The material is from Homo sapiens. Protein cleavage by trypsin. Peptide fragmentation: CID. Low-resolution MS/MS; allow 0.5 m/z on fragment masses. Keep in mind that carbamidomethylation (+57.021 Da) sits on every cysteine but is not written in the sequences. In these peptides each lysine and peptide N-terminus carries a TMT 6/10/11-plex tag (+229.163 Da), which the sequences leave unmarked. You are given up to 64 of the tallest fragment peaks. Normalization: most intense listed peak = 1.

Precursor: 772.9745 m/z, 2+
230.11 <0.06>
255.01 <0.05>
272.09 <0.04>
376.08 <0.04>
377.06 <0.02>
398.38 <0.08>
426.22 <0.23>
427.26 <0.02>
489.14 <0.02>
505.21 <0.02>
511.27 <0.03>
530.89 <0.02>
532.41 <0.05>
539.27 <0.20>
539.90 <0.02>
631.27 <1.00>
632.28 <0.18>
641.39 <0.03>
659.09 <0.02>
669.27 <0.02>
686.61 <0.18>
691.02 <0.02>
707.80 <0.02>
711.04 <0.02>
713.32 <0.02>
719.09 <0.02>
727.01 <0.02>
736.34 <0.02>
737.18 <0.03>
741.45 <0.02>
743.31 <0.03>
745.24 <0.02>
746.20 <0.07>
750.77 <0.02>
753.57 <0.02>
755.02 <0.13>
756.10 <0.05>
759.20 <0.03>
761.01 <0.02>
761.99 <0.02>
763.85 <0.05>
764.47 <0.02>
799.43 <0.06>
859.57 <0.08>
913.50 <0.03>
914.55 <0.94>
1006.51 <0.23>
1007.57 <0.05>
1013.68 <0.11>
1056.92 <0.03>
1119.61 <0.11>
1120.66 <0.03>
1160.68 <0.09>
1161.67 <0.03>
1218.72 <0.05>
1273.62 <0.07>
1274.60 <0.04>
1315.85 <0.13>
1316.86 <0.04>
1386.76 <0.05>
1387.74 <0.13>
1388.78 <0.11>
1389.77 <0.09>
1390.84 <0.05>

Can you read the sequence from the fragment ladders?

Precursor m/z = 772.9745, charge = 2+, neutral mass = 1543.934 Da.

y ions, from the C-terminus, starting at water plus a proton (19.018):
y2 272.09: +253.07 = a gap that fits P + R (order open)
y4 532.41: +260.32 = a gap that fits E + M, or F + L/I, or L/I + M(+15.99), or P + Y (order open)
y5 631.27: +98.86 = V
y7 859.57: +228.30 = a gap that fits D + L/I, or E + V, or M + P, or N + N (order open)
y8 1006.51: +146.94 = F
y9 1119.61: +113.10 = L/I
y10 1218.72: +99.11 = V
The whole peptide (MH+) lies 326.22 above the last y ion, matching P with the terminal +229.16

Start at 1.007 (a proton) and follow the b series from the N-terminus:
b2 426.22: +425.21 = a gap that fits P + V, after taking off the terminal +229.16 (order open)
b3 539.27: +113.05 = L/I
b5 799.43: +260.16 = a gap that fits E + M, or F + L/I, or L/I + M(+15.99), or P + Y (order open)
b6 914.55: +115.12 = D
b7 1013.68: +99.13 = V
b8 1160.68: +147.00 = F
b9 1273.62: +112.94 = L/I
Subtracting water and the last b ion from MH+: 253.31 = a gap that fits P + R (order open)

Across the two ladders, b 799.43 to the complement of y 859.57: 113.05 = L/I

From these steps alone: PVLFLDVFL<gap 253.07>. Any L could be I.

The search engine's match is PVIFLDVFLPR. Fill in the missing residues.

PR weighs 253.154, for the gap of 253.07.
Total: 1543.933 Da calculated, 1543.934 Da from the precursor.

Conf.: secure
Marked peaks: 631.27 (y5); 914.55 (b6); 1006.51 (y8); 426.22 (b2); 539.27 (b3); 632.28 (y5+i); 1013.68 (b7); 1119.61 (y9); 1160.68 (b8); 859.57 (y7); 398.38 (a2); 1273.62 (b9); 799.43 (b5); 763.85 (prec-H2O²⁺); 1218.72 (y10); 255.01 (y2-NH3); 532.41 (y4); 1007.57 (y8+i); 1274.60 (b9+i); 272.09 (y2); 1161.67 (b8+i); 511.27 (a3); 1120.66 (y9+i); 427.26 (b2+i)